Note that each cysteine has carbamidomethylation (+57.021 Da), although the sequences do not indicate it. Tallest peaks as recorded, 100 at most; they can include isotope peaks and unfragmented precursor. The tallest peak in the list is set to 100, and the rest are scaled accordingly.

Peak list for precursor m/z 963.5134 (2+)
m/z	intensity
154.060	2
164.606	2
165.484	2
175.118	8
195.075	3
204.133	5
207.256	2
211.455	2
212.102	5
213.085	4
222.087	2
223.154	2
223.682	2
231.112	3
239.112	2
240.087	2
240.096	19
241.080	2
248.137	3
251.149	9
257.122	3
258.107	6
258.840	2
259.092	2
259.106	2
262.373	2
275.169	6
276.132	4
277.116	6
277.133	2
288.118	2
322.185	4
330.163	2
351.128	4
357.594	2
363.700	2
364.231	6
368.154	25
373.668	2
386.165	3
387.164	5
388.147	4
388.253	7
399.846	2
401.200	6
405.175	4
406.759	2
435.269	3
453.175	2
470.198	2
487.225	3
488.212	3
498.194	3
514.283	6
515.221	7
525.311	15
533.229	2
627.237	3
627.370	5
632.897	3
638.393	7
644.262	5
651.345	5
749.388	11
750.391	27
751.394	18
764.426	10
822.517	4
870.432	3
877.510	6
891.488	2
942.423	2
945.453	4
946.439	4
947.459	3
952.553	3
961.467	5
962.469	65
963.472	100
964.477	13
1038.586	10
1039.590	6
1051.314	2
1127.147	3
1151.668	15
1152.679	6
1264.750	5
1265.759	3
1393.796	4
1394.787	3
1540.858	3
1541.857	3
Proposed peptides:
1. EQQFEILSEAIIHLAGK: 99%
PTMs: none | Calculated mass: 1925.0258 Da | Mass error: -7.0 ppm | Share of listed intensity explained: 34% | Bond coverage: 12 of 16 | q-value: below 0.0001 | From protein: NAD-dependent epimerase/dehydratase (Fjoh_0337, A5FN52) | Position in protein: 37-53 | Organism: Flavobacterium johnsoniae
Assigned peaks: 204.13 = y(2), 240.10 = b(2)-H2O, 241.08 = b(2)-NH3, 258.11 = b(2), 275.17 = y(3), 288.12 = internal SEA, 322.19 = internal HLA, 330.16 = internal LSE, 364.23 = internal IIH, 368.15 = b(3)-H2O, 386.17 = b(3), 387.16 = internal QFE-H2O, 388.25 = y(4), 401.20 = internal LSEA, 405.18 = internal QFE, 435.27 = internal AIIH, 515.22 = b(4)-H2O, 525.31 = y(5), 533.23 = b(4), 638.39 = y(6), 644.26 = b(5)-H2O, 822.52 = y(8), 870.43 = b(7)-H2O, 1038.59 = y(10), 1039.59 = y(10) isotope, 1151.67 = y(11), 1152.68 = y(11) isotope, 1264.75 = y(12), 1265.76 = y(12) isotope, 1393.80 = y(13), 1394.79 = y(13) isotope, 1540.86 = y(14), 1541.86 = y(14) isotope

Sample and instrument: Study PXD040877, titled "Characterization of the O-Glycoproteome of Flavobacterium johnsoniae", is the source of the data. The sample was obtained from Flavobacterium johnsoniae UW101. Sample details: strain: UW101; material: soluble fraction; extract: SDS-PAGE gel bands, trypsin digest. Proteins were digested with trypsin. The peptides were measured on Orbitrap Fusion Lumos.